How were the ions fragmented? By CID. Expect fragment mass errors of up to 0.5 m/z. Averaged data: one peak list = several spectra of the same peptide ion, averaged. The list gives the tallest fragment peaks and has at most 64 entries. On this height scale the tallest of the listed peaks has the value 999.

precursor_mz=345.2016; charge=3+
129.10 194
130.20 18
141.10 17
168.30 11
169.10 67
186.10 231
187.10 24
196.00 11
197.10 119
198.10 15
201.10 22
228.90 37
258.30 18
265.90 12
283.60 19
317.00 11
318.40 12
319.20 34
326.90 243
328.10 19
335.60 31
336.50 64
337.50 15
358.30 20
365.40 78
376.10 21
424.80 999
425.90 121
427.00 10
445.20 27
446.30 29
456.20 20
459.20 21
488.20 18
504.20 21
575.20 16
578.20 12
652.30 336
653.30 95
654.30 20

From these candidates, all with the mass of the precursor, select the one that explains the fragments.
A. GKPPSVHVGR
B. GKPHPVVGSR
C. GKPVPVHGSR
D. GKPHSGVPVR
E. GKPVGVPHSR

Answer: C

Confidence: confident, 99%
Fragment assignments:
169.10,b2-NH3
186.10,b2
319.20,y3
326.90,y6^2
376.10,y7^2
424.80,y8^2
456.20,y4
652.30,y6
653.30,y6+i